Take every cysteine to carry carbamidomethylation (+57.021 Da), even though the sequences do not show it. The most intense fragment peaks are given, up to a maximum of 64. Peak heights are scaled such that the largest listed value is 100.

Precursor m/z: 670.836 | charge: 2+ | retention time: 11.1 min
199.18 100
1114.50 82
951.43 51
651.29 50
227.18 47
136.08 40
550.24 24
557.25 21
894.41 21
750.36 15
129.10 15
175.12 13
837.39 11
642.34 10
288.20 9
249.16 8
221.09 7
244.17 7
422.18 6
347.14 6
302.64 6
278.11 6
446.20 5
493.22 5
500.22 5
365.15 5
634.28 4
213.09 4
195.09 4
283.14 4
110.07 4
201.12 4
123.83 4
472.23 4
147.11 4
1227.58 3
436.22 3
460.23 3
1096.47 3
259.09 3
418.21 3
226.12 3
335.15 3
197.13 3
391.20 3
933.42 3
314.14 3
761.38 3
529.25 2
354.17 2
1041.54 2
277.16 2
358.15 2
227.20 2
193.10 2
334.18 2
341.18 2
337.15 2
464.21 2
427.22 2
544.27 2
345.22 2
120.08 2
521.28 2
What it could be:
1. IIYGGSVTGASCR (99%)
Modified residues: only the fixed ones
Formula: C56H93N17O19S
Intensity explained: 75%
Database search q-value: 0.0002
From protein: Triosephosphate isomerase, cytosolic (LOC100842850, I1HC04)
Protein positions: 207-219
Taxon: Brachypodium distachyon
Measured neutral mass: 1339.657 Da
Peak labels:
136.08 → imm Y
175.12 → y1
193.10 → internal YG-CO
199.18 → a2
201.12 → internal VT
221.09 → internal YG
227.18 → b2
249.16 → internal IY-CO
277.16 → internal IY
278.11 → internal YGG
334.18 → internal IYG
335.15 → y2
365.15 → internal YGGS
391.20 → internal IYGG
422.18 → y3
493.22 → y4
550.24 → y5
651.29 → y6
750.36 → y7
837.39 → y8
894.41 → y9
933.42 → y10-H2O
951.43 → y10
1096.47 → y11-H2O
1114.50 → y11
1227.58 → y12

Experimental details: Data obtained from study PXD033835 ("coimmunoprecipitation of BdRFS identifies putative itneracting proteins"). Sample species: Brachypodium distachyon. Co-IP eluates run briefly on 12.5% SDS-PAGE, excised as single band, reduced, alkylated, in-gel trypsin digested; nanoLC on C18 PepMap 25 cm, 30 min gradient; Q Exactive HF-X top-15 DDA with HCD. Sample details: material: leaf; health: healthy; extract: co-immunoprecipitation eluate, in-gel trypsin digest. Enzymatic digestion was performed using trypsin. How were the ions fragmented? By HCD.